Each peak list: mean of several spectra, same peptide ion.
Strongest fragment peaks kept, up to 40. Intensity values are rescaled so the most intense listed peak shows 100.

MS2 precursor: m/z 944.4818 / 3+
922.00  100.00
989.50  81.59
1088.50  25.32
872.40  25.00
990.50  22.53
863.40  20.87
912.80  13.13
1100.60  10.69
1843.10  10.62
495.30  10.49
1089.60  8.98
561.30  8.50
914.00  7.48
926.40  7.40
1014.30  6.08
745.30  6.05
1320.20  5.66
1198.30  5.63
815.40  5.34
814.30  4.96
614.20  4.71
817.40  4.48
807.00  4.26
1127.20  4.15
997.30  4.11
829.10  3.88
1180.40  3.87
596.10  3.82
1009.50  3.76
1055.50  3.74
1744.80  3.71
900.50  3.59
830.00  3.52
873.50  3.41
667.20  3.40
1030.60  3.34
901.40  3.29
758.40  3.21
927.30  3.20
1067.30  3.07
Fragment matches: y5 = 561.30, y7 = 745.30, y9 = 989.50, y9++ = 495.30, y10 = 1088.50, y15++ = 817.40, y19++ = 1009.50, b5 = 614.20, b7 = 814.30, b9 = 1014.30, b16++ = 872.40, b17 = 1843.10, b17++ = 922.00, y17-H2O++ = 900.50, b5-H2O = 596.10, b6-H2O = 667.20, b9-NH3 = 997.30, b10-H2O = 1067.30, b11-H2O = 1180.40, b15-H2O++ = 807.00, b16-H2O++ = 863.40, b17-H2O++ = 912.80, b21-H2O++ = 1127.20, b25-H2O++ = 1320.20, b20++ or y21-H2O++ = 1100.60, y9 isotope = 990.50, y10 isotope = 1089.60
First choice: EEQQVAESIALTDDTLVPFLAGETVR
Reliability: 90%
PTMs: none
Share of listed intensity explained: 88%
Cleavages seen: 8 of 25
From protein: Dihydroorotase (pyrC, P05020)
Residues: 318-343
Protein's organism: Escherichia coli

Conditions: Source species: Escherichia coli. Fragmentation: CID. Fragments were measured at unit resolution, so match them within 0.5 m/z.